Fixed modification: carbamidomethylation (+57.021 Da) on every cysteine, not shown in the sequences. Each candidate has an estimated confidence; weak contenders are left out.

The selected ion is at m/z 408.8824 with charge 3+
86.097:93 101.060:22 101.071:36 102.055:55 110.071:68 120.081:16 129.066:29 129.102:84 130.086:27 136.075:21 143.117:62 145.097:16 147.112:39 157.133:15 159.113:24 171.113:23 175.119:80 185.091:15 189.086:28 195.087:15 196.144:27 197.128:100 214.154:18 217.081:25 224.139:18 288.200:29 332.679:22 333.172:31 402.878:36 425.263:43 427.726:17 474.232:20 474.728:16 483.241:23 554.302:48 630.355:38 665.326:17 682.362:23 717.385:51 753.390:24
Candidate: QIETAQEHIR
ID confidence: confident, 99%
Molecular formula: C51H85N17O18 | Calculated mass: 1223.6258 Da | Mass error: -0.4 ppm | Explained intensity: 48% | Bond coverage: 7 of 9 | Protein: Putative activating signal cointegrator 1 complex subunit 3 family 1 ASCC3L1 (TGGT1_223390, S7W4M7) | Location: 692-701 | Organism: Toxoplasma gondii
Peaks accounted for: 86.10 [imm L/I], 101.07 [a1], 102.06 [imm E], 110.07 [imm H], 175.12 [y1], 214.15 [a2], 224.14 [b2-H2O], 288.20 [y2], 332.68 [y5-H2O^2], 333.17 [y5-NH3^2], 402.88 [prec-H2O^3], 425.26 [y3], 427.73 [y7^2], 483.24 [y8-H2O^2], 554.30 [y4], 682.36 [y5], 753.39 [y6]

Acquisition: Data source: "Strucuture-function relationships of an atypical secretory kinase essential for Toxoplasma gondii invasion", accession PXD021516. organism=Toxoplasma gondii GT1. Toxoplasma gondii tachyzoites with the rhoptry kinase RON13 knocked down were compared with parental parasites. RON4 was immunoprecipitated and analysed by mass spectrometry to study the RON complex. The study aims to show how RON13 affects phosphorylation and invasion. Proteolytic enzyme: trypsin. MS instrument: Q Exactive Plus.